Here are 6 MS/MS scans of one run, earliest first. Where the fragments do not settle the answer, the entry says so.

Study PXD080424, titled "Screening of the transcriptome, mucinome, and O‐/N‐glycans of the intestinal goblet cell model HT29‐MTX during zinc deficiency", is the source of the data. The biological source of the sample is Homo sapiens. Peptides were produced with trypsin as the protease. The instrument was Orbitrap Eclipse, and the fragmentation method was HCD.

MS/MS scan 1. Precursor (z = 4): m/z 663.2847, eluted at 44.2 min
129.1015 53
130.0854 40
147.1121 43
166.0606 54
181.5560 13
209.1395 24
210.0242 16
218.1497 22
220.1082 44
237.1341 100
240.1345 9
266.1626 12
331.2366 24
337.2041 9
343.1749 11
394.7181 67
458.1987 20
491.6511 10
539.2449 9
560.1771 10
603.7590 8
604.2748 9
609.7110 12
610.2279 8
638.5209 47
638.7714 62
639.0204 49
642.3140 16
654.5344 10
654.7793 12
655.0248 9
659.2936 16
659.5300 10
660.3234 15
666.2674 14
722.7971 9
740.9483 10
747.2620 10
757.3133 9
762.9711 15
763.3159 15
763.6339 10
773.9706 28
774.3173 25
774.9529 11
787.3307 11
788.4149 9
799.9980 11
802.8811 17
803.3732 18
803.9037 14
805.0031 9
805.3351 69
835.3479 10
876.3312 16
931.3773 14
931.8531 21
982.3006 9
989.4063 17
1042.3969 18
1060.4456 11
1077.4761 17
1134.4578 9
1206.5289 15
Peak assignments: {"b2": 237.1341, "y20(3+)": 805.3351, "y7(2+)": 394.7181, "y21(4+) M+1": 638.7714, "y1-H2O": 129.1015, "y21(4+) M+2": 639.0204, "y21(4+)": 638.5209, "y1": 147.1121, "y1-NH3": 130.0854, "b19(3+)": 773.9706, "a2": 209.1395, "y3": 331.2366, "y2": 218.1497, "b15(2+)": 931.8531, "ADDR internal": 458.1987, "y14(2+)": 802.8811, "DRA internal": 343.1749, "b21(3+)": 835.3479, "y19-H2O(2+)": 1134.4578, "y6(2+)": 337.2041, "y7": 788.4149}
Peptide: VHKEC(+57.02)C(+57.02)HGDLLEC(+57.02)ADDRADLAK and a calcium ion in place of two protons (+37.947 Da), position not fixed by the fragments
Assignment confidence: uncertain, 40%
Observed mass: 2649.110 Da

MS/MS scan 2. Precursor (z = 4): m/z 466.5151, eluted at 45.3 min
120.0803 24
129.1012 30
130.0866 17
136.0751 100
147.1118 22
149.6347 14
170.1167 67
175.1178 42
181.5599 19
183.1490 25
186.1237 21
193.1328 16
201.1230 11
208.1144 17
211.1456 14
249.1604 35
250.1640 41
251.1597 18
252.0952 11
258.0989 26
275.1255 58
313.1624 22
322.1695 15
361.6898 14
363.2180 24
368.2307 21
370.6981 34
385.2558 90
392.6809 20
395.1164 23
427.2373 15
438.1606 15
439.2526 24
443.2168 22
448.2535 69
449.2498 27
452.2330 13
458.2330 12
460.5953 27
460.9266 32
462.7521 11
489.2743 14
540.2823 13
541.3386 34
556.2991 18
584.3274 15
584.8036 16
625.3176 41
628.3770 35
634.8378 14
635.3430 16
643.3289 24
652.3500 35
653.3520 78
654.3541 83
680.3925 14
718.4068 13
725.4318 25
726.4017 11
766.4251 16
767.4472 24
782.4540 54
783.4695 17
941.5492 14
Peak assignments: {"y3": 385.2558, "b2": 275.1255, "y8": 782.4540, "y1": 175.1178, "b6-H2O": 625.3176, "y6": 628.3770, "b13-H2O(2+)": 652.3500, "b7(2+)": 370.6981, "y5": 541.3386, "y7": 725.4318, "b6": 643.3289, "y7(2+)": 363.2180, "b4": 443.2168, "b6-H2O(2+)": 313.1624, "y3-NH3": 368.2307, "b5": 556.2991, "y3(2+)": 193.1328, "b6(2+)": 322.1695, "b8(2+)": 427.2373, "b7-H2O(2+)": 361.6898, "b9(2+)": 462.7521}
Peptide: HHPALSPIARGPSGVPLR selected as M+1
Assignment confidence: probable, 90%
Matched intensity: 36% | Source protein: Mucin-5AC (MUC5AC, P98088) | Observed mass: 1862.031 Da (M+1 peak)

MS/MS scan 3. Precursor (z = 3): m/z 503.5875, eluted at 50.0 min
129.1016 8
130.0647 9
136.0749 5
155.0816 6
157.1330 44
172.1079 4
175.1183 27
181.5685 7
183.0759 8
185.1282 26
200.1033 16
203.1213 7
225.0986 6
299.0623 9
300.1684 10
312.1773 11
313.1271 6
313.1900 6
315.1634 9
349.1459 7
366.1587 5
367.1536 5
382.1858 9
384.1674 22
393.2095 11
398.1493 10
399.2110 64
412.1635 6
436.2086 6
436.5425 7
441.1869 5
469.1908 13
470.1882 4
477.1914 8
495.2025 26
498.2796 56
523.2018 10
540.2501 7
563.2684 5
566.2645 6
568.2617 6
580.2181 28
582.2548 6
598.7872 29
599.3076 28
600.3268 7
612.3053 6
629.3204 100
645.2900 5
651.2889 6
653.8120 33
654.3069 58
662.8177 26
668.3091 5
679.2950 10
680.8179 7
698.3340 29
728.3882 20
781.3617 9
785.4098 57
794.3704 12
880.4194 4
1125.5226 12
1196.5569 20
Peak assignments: {"y5": 629.3204, "y3": 399.2110, "y12-NH3(2+)": 654.3069, "y7": 785.4098, "y4": 498.2796, "a2": 157.1330, "y12-H2O(2+)": 653.8120, "y13(2+)": 698.3340, "y11(2+)": 598.7872, "y1": 175.1183, "y12(2+)": 662.8177, "b2": 185.1282, "y11": 1196.5569, "y6": 728.3882, "AQ internal": 200.1033, "y10": 1125.5226, "y2": 312.1773, "y7(2+)": 393.2095, "N(-17.03)GWG internal": 398.1493, "y3-NH3": 382.1858, "y5(2+)": 315.1634, "b8": 781.3617, "AN(-17.03)GW internal": 412.1635, "SH internal": 225.0986, "b3": 313.1900, "y10(2+)": 563.2684, "AQ-CO internal": 172.1079, "b9": 880.4194}
Peptide: LAQAN(-17.03)GWGVMVSHR
Assignment confidence: favoured, 70%
Observed mass: 1507.741 Da

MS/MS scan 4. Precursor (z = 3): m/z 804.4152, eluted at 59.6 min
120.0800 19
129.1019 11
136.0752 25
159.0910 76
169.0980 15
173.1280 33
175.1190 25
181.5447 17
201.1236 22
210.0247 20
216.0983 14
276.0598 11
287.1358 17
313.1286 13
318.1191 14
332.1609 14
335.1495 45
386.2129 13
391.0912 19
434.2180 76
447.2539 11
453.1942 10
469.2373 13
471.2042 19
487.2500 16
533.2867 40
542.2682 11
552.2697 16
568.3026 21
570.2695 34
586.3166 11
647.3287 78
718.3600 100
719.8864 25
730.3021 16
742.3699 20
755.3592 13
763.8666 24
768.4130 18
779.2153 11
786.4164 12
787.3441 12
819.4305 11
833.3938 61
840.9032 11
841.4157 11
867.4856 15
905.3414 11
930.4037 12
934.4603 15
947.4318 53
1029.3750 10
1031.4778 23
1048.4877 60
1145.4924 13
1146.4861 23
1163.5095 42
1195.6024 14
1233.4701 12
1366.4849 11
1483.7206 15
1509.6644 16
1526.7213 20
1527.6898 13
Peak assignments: {"y9": 1048.4877, "a2": 173.1280, "Y immonium": 136.0752, "y13(2+)": 763.8666, "y9-NH3": 1031.4778, "b2": 201.1236, "b6-H2O": 568.3026, "y13": 1526.7213, "F immonium": 120.0800, "b8-H2O": 768.4130, "TNA internal": 287.1358, "b5": 487.2500, "y8": 934.4603, "b9-H2O": 867.4856, "PAY internal": 332.1609, "b5-H2O": 469.2373, "y13-NH3(2+)": 755.3592, "b6": 586.3166, "y1-H2O": 129.1019, "y4": 447.2539, "y7": 819.4305}
Peptide: TVTNAVVTVPAYFNDSQR(+0.98)QATK
Assignment confidence: uncertain, 55%
Alternatives: TVTNAVVTVPAYFNDSQ(+0.98)RQATK (outside chance, 30%); TVTNAVVTVPAYFNDSQRQ(+0.98)ATK (outside chance, 5%)
Source protein: Heat shock cognate 71 kDa protein (HSPA8, P11142) | Observed mass: 2410.224 Da

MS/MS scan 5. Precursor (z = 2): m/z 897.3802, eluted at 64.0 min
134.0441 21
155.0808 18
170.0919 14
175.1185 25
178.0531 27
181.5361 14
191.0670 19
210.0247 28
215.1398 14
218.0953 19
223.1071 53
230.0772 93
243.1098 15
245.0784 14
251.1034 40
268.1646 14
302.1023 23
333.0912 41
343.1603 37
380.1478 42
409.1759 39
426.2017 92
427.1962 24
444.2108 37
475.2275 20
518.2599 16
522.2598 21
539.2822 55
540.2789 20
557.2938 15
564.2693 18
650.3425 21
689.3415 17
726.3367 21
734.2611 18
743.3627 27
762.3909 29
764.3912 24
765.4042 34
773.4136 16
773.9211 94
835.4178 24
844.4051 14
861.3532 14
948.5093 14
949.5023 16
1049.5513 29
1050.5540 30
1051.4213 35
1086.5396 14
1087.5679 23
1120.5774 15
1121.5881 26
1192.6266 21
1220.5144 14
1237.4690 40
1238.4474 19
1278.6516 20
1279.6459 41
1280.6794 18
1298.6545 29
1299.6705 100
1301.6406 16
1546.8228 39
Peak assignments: {"b2": 230.0772, "b4-H2O": 426.2017, "b5-H2O": 539.2822, "y11": 1237.4690, "b4": 444.2108, "b3": 343.1603, "b6": 743.3627, "y3-H2O": 302.1023, "b6-NH3": 726.3367, "y1": 134.0441, "y2": 191.0670, "y7": 734.2611, "b5": 557.2938, "b7": 844.4051}
Peptide: DNLTLWTSENQGDEGD
Assignment confidence: secure, 99%
Matched intensity: 28% | Source protein: 14-3-3 protein beta/alpha (YWHAB, P31946) | Observed mass: 1792.746 Da

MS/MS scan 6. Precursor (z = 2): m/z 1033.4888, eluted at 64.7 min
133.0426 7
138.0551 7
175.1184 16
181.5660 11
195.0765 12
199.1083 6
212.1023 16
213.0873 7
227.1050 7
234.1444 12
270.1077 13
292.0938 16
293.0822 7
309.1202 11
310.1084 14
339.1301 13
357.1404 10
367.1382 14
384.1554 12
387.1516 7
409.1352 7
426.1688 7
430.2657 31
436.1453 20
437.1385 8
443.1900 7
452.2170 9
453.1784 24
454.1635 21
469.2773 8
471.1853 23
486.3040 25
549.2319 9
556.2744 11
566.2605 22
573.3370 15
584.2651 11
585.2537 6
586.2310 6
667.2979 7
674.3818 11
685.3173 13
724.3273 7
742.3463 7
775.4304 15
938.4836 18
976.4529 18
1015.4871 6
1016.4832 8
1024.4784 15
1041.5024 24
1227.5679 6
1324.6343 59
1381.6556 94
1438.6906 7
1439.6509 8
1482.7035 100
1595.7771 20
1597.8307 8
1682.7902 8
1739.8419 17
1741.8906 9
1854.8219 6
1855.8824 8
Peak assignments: {"y13": 1482.7035, "y12": 1381.6556, "y11": 1324.6343, "y4": 486.3040, "y9": 1041.5024, "b5-H2O": 453.1784, "b5": 471.1853, "b6-H2O": 566.2605, "b5-NH3": 454.1635, "y14": 1595.7771, "y8": 938.4836, "y18(2+)": 976.4529, "y16": 1739.8419, "y1": 175.1184, "b2": 212.1023, "parent-H2O(2+)": 1024.4784, "y5": 573.3370, "y7": 775.4304, "b3-NH3": 310.1084, "b7": 685.3173, "PDG internal": 270.1077, "b4": 384.1554, "b2-NH3": 195.0765, "y6": 674.3818, "b6": 584.2651, "a6": 556.2744, "b3-H2O": 309.1202, "PDGS internal": 357.1404, "y15": 1682.7902, "y4-NH3": 469.2773, "b8": 742.3463, "b7-H2O": 667.2979, "b8-H2O": 724.3273, "a5": 443.1900, "PD internal": 213.0873, "PT internal": 199.1083, "y10": 1227.5679}
Peptide: NPDGSITGPWCYTTSPTLR
Assignment confidence: secure, 99%
Matched intensity: 73% | Source protein: Prothrombin (F2, P00735) | Observed mass: 2064.963 Da